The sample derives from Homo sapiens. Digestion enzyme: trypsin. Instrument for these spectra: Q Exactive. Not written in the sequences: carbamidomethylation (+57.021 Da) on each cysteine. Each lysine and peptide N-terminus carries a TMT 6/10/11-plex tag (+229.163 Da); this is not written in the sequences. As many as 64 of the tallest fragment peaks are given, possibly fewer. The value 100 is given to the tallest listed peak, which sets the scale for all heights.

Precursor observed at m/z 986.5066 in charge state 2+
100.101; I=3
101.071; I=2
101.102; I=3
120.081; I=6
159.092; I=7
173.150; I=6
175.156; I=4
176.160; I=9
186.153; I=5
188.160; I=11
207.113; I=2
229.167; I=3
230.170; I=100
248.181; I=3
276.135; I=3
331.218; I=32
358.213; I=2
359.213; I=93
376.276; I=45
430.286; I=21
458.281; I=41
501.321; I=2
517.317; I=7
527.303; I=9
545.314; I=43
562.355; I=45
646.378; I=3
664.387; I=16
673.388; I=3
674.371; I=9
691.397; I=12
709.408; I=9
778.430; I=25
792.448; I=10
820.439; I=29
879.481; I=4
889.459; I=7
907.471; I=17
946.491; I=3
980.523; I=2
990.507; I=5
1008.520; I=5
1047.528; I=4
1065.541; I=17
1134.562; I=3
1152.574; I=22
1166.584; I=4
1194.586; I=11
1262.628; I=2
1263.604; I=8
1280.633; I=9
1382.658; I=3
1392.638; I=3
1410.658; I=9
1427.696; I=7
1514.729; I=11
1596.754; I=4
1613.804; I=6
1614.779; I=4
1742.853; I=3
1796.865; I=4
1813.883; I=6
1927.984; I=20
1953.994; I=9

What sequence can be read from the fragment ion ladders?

From precursor m/z 986.5066 and charge 2+, the neutral mass comes to 1970.999 Da.

y series (read from the C-terminus; start 19.018, water plus a proton):
y1 376.276: +357.258 = K(+229.16)
y2 562.355: +186.079 = W
y3 691.397: +129.042 = E
y4 778.430: +87.033 = S
y(n) 1152.574: +374.144 = a stretch of undetermined residues
y(n) 1280.633: +128.059 = Q
y(n) 1427.696: +147.063 = F
y(n) 1514.729: +87.033 = S
y(n) 1613.804: +99.075 = V
Interval from the last y ion to the full peptide (MH+): 358.20 = E with the terminal +229.16

b series, N-terminal end first, starting from the mass of a proton (1.007):
b1 359.213: +358.206 = E with the terminal +229.16
b2 458.281: +99.068 = V
b3 545.314: +87.033 = S
b5 820.439: +275.125 = a mass that would fit F + Q
b6 907.471: +87.032 = S
b7 1008.520: +101.049 = T
b8 1065.541: +57.021 = G
b9 1194.586: +129.045 = E
b11 1410.658: +216.072 = a mass that would fit D + T, or E + S
Taking water and the last b ion from MH+ leaves 543.34 = a mass that would fit K(+229.16) + W

Peptide match EVSFQSTGESEWK; calc. mass 1970.999 Da.

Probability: 99%
Fragment ions:
imm. Q: 101.07
imm. F: 120.08
imm. W: 159.09
intact tag: 230.17
int. FQ: 276.14
a1: 331.22
b1: 359.21
y1: 376.28
a2: 430.29
b2: 458.28
a3: 517.32
b3-H2O: 527.30
b3: 545.31
y2: 562.36
y3-H2O: 673.39
b4-H2O: 674.37
y3: 691.40
y4: 778.43
a5: 792.45
b5: 820.44
a6: 879.48
b6-H2O: 889.46
b6: 907.47
y6-H2O: 946.49
a7: 980.52
b7-H2O: 990.51
b7: 1008.52
b8-H2O: 1047.53
b8: 1065.54
y8-H2O: 1134.56
y8: 1152.57
a9: 1166.58
b9: 1194.59
y9-H2O: 1262.63
b10-H2O: 1263.60
y9: 1280.63
a11: 1382.66
b11-H2O: 1392.64
b11: 1410.66
y10: 1427.70
y11: 1514.73
y12: 1613.80